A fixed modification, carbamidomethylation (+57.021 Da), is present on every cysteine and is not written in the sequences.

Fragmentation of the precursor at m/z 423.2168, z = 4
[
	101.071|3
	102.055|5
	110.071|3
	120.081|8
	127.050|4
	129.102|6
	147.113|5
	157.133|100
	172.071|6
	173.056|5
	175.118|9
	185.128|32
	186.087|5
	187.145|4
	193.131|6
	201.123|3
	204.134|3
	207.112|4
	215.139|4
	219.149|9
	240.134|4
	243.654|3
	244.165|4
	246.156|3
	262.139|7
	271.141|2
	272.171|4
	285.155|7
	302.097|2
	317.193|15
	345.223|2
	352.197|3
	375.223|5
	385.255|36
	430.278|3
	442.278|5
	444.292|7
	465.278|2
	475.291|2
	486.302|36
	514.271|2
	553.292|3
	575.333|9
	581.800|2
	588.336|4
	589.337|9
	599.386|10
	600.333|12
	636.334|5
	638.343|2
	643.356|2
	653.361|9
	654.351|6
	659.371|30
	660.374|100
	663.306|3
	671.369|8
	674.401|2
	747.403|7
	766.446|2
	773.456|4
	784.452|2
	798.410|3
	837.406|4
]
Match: IGDELGGHIVSGHVDGK
Confidence in the match: 90%
Molecular formula: C72H116N22O25 | Calculated mass: 1688.8482 Da | Error: -6.0 ppm | Explained intensity: 5% | Precursor neutral mass: 1688.838 Da | Order not fixed by the main ion series: I1-E4, G7-I9, V10-D15
What each peak is: 129.10 [y1-H2O] | 147.11 [y1] | 102.06 [immonium E] | 553.29 [y11 2+] | 110.07 [immonium H] | 798.41 [y8] | 204.13 [y2] | 638.34 [y13 2+] | 581.80 [y12 2+]
Probable second peptide in the scan: GNVMVIGR [z=2] - 172.07 [b2] | 175.12 [y1] | 271.14 [b3] | 345.22 [y3] | 444.29 [y4] | 575.33 [y5] | 674.40 [y6]

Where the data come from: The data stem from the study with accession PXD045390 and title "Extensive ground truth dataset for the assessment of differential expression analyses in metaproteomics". The proteins had been digested by trypsin. Recorded with HCD fragmentation (instrument: Orbitrap Exploris 480).